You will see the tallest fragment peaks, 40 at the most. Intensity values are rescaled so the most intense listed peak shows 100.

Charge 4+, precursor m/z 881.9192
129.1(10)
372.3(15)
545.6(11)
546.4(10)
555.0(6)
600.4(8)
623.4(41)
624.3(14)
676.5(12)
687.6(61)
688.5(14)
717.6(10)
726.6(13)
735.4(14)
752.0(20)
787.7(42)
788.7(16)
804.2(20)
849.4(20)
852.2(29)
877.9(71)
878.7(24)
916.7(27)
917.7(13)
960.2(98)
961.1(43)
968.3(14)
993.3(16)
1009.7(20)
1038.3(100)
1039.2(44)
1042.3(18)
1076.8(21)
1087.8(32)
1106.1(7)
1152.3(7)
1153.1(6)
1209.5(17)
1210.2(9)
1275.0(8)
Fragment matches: 129.1 (a1) | 555.0 (b9++) | 623.4 (b5) | 624.3 (b5 iso1) | 676.5 (b11++) | 687.6 (y13++) | 752.0 (y14++) | 787.7 (y15++) | 804.2 (b14++) | 849.4 (b7) | 852.2 (y16++) | 916.7 (y17++) | 960.2 (y18++) | 1009.7 (y19++) | 1038.3 (y20++) | 1076.8 (b19++) | 1087.8 (y21++) | 1152.3 (y22++) | 1209.5 (y23++) | 1275.0 (y24++)
Suggested sequence: RSYSEPEKMNEVGVSEEAEPTPCGPPRPAQPR, 90%
Monoisotopic mass: 3523.6460 Da
Backbone bonds with an ion: 14 of 31
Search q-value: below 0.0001
Taxon: Mus musculus
Order not shown by the fragments: R1-E5, P6-E7, P20-R32

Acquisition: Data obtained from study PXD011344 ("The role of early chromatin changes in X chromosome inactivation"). Organism of origin: Mus musculus. The digestion used trypsin. Note that the data were acquired on Orbitrap Fusion with HCD fragmentation. Fragments were measured at unit resolution, so match them within 0.5 m/z.